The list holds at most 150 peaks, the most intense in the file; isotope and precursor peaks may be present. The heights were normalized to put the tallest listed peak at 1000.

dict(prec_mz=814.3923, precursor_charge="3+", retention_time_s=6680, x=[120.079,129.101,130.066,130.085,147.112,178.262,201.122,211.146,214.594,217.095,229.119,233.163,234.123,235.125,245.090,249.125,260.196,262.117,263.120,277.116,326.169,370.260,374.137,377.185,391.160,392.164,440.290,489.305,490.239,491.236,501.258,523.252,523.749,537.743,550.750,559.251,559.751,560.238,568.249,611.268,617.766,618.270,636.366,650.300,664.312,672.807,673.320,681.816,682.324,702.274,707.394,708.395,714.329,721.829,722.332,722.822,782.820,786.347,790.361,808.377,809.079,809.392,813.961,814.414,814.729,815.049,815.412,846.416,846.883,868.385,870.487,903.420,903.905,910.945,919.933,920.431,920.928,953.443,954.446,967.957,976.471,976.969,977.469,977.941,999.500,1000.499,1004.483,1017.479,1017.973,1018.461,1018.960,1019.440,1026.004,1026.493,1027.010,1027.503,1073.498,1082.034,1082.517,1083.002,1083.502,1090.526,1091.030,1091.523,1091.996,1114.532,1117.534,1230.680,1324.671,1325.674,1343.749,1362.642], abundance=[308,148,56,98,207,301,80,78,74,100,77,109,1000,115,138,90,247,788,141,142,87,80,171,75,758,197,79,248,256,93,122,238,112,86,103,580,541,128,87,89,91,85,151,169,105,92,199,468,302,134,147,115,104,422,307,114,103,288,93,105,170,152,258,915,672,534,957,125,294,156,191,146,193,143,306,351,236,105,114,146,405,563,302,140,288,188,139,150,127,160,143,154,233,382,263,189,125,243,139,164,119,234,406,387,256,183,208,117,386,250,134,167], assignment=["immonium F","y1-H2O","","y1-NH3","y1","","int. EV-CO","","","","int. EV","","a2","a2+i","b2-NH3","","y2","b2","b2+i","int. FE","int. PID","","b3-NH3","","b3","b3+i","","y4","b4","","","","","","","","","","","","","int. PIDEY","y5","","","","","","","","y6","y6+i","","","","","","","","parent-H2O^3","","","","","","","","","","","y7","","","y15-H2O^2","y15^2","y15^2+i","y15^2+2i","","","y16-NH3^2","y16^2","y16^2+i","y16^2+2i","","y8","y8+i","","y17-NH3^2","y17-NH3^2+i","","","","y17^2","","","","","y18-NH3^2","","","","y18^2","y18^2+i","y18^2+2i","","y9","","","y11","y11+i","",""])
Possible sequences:
1. NFEVLFLTDPIDEYAFTQLK and a potassium ion in place of a proton (+37.956 Da), position not fixed by the fragments - 90%

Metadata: Experimental condition: organism: Saccharomyces cerevisiae. Enzyme used for proteolysis: trypsin. The method of fragmentation was HCD.